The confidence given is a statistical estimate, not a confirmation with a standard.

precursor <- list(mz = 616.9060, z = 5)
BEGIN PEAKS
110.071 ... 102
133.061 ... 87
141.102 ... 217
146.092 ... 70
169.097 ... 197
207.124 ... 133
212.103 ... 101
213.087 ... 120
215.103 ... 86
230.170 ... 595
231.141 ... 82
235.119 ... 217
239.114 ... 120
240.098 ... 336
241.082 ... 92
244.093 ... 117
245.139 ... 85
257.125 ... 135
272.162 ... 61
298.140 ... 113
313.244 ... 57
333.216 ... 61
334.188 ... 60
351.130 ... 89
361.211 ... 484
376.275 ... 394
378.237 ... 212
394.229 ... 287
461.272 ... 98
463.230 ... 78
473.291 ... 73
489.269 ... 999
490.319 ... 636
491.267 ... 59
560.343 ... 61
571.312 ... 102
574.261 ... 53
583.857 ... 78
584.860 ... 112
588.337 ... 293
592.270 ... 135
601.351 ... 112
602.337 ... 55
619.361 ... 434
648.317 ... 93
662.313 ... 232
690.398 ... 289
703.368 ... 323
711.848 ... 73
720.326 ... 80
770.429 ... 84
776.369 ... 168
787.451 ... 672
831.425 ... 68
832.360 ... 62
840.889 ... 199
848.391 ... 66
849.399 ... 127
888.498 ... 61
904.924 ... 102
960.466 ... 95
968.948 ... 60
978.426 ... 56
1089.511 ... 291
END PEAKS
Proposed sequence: (+229.16)-MQVDQEEPHVEEQQQQTPAENK(+229.16)
Posterior probability: 0.99
Precursor error: +0.4 ppm | Cleavages seen: 19 of 21 | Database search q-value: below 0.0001 | From protein: Heat shock 70 kDa protein 4 (HSPA4, P34932) | Protein's organism: Homo sapiens | Observed mass: 3079.494 Da | Order taken from the database: P8-H9
Peak labels: b2 489.269, y5 787.451, y2 490.319, cleaved tag 230.170, b1 361.211, y3 619.361, y1 376.275, b4 703.368, b3 588.337, b7 1089.511, y4 690.398, y5++ 394.229, b9++ 662.313, int PH 235.119, int PA-CO 141.102, b12++ 840.889, int PA 169.097, b11++ 776.369, int QQ 257.125, int PHVEE 592.270, int PH-CO 207.124, int DQ 244.093, int PAE 298.140, y3-H2O 601.351, b3-NH3 571.312, imm. H 110.071, b13++ 904.924, a2 461.272, b6 960.466, int VD 215.103, y5-NH3 770.429, int PHVEEQ 720.326, int EPHV 463.230, y2-NH3 473.291, b10++ 711.848, b5 831.425, a1 333.216, y6 888.498, a3 560.343, b14++ 968.948, int PHV 334.188, y3-NH3 602.337

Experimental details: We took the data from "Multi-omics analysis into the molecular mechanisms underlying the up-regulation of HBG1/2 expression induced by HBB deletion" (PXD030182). organism=Homo sapiens. Sample conditions: strain: HUDEP2; material: cells; mixed conditions: wild type and HBB knockout. Enzymatic digestion was performed using trypsin. The instrument in this experiment was LTQ Orbitrap; ions were fragmented by HCD.